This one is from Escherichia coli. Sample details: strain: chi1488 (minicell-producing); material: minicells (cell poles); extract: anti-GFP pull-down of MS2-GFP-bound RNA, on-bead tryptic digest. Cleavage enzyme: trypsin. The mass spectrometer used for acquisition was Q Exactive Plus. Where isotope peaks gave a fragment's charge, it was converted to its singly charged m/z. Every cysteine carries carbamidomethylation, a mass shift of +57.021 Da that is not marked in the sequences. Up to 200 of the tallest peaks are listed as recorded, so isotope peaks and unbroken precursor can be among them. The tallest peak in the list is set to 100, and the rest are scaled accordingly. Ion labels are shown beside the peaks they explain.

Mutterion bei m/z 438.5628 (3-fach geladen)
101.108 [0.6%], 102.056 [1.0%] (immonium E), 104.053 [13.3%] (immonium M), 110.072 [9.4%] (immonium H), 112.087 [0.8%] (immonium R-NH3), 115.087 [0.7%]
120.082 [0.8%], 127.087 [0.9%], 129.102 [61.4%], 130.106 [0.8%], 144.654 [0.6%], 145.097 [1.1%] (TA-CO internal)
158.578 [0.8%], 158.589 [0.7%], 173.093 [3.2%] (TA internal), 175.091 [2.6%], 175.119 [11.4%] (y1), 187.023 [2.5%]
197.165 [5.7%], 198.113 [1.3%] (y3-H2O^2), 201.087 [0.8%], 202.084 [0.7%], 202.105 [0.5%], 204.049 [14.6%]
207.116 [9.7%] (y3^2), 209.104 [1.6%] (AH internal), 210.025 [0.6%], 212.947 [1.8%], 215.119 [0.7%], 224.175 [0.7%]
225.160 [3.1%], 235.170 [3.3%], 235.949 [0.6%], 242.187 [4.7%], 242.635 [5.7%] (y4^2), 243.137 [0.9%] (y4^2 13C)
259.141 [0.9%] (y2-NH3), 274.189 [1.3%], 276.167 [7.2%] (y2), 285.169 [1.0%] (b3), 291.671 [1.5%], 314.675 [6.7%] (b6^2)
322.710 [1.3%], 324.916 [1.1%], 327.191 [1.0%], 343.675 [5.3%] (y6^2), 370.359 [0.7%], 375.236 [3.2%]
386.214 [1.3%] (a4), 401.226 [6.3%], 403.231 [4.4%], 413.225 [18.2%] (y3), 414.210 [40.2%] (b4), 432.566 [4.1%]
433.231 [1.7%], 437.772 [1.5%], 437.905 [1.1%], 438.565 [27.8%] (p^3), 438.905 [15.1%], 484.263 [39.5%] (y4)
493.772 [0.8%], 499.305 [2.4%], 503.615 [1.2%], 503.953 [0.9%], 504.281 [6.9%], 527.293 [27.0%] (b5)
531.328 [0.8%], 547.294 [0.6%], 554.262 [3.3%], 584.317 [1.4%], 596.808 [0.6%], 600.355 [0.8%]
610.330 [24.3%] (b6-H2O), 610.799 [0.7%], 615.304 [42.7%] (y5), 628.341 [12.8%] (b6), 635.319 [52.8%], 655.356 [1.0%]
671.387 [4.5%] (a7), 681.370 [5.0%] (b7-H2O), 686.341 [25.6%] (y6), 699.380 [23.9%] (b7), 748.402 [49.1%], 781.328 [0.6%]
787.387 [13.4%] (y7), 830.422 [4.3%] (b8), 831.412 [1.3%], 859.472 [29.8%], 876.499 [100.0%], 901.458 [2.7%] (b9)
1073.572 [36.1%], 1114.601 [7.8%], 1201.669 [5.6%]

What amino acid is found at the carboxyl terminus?
It is arginine (R).

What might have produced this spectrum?
- RAGEITAMAHTR (high)

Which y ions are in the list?
y1, y2, y3, y4, y5, y6 and y7.

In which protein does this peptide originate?
Xaa-Pro aminopeptidase (pepP, P15034), residues 187 to 198.

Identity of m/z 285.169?
The m/z 285.169 peak is b3, meaning the first 3 residues (RAG), charge 1+.